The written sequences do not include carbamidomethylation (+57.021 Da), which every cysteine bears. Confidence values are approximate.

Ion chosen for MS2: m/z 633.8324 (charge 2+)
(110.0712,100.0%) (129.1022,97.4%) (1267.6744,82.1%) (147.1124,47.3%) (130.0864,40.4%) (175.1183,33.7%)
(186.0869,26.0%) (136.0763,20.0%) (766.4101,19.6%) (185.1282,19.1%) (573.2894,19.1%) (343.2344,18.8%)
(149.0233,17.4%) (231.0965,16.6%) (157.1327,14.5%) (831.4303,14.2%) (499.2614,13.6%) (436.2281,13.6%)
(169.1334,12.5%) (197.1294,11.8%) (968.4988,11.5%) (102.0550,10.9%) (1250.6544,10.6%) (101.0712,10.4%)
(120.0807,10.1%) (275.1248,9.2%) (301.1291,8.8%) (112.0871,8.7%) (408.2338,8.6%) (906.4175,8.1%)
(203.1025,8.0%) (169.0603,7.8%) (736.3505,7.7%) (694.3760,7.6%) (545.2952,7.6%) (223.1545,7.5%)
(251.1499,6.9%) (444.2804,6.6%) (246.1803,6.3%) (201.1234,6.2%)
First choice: ANIHHYSTPVK 0.99
Modifications: none
Monoisotopic mass: 1265.6517 Da
Error: -1.1 ppm
Intensity explained: 65%
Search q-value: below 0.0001
Source protein: Large ribosomal subunit protein uL16m (G4V6H6)
Position in protein: 157-167
Measured neutral mass: 1265.650 Da
Ions assigned:
(110.0712,100.0%)[immonium H] (129.1022,97.4%)[y1-H2O+] (1267.6744,82.1%)[unknown] (147.1124,47.3%)[y1+] (130.0864,40.4%)[y1-NH3+] (175.1183,33.7%)[unknown]
(186.0869,26.0%)[b2+] (136.0763,20.0%)[immonium Y] (766.4101,19.6%)[unknown] (185.1282,19.1%)[unknown] (573.2894,19.1%)[b5+] (343.2344,18.8%)[y3+]
(149.0233,17.4%)[unknown] (231.0965,16.6%)[unknown] (157.1327,14.5%)[unknown] (831.4303,14.2%)[y7+] (499.2614,13.6%)[unknown] (436.2281,13.6%)[b4+]
(169.1334,12.5%)[internal PV-CO] (197.1294,11.8%)[internal PV] (968.4988,11.5%)[y8+] (102.0550,10.9%)[unknown] (1250.6544,10.6%)[unknown] (101.0712,10.4%)[unknown]
(120.0807,10.1%)[unknown] (275.1248,9.2%)[internal HH] (301.1291,8.8%)[internal HY] (112.0871,8.7%)[unknown] (408.2338,8.6%)[a4+] (906.4175,8.1%)[b8-H2O+]
(203.1025,8.0%)[unknown] (169.0603,7.8%)[b2-NH3+] (736.3505,7.7%)[b6+] (694.3760,7.6%)[y6+] (545.2952,7.6%)[a5+] (223.1545,7.5%)[internal IH-CO]
(251.1499,6.9%)[internal IH] (444.2804,6.6%)[y4+] (246.1803,6.3%)[y2+] (201.1234,6.2%)[unknown]

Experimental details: The biological source of the sample is Schistosoma mansoni. The sample: material: male posterior third (back end); time: adult, 45 days after mouse infection; sex: male. Cleaved with trypsin.